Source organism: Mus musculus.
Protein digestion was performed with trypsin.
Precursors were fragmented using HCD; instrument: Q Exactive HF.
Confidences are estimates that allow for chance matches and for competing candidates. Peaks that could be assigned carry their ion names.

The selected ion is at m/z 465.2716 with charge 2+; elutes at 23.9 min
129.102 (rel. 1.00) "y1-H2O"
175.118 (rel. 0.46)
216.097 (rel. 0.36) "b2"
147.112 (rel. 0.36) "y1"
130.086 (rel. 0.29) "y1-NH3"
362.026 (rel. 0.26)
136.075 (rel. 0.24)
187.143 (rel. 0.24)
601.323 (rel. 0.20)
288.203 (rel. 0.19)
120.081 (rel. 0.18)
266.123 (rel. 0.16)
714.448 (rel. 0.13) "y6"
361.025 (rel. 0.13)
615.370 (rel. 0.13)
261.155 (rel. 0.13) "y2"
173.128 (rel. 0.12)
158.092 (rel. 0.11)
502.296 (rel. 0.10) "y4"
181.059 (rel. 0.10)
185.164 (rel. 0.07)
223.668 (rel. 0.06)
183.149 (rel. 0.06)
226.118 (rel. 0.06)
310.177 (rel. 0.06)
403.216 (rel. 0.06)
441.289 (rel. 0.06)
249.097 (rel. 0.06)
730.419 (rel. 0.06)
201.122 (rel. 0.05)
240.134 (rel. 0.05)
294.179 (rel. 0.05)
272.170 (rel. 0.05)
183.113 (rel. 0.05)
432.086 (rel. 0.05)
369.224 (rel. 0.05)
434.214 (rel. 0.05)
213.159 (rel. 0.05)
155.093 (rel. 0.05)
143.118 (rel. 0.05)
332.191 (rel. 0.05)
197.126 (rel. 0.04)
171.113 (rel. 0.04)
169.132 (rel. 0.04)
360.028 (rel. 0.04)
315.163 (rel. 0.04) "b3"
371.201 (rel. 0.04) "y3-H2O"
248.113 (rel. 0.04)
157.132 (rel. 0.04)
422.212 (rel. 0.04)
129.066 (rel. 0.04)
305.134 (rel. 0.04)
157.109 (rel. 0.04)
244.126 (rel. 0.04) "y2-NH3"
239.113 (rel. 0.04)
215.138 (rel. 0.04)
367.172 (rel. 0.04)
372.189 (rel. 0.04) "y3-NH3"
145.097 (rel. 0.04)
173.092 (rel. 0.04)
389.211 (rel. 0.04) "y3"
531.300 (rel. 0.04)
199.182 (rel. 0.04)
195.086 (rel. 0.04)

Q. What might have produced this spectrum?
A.
* SQVLLQNK (prob. 99%)

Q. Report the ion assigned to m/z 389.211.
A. You are looking at y3 at m/z 389.211, which corresponds to the last 3 residues (QNK), charge 1+.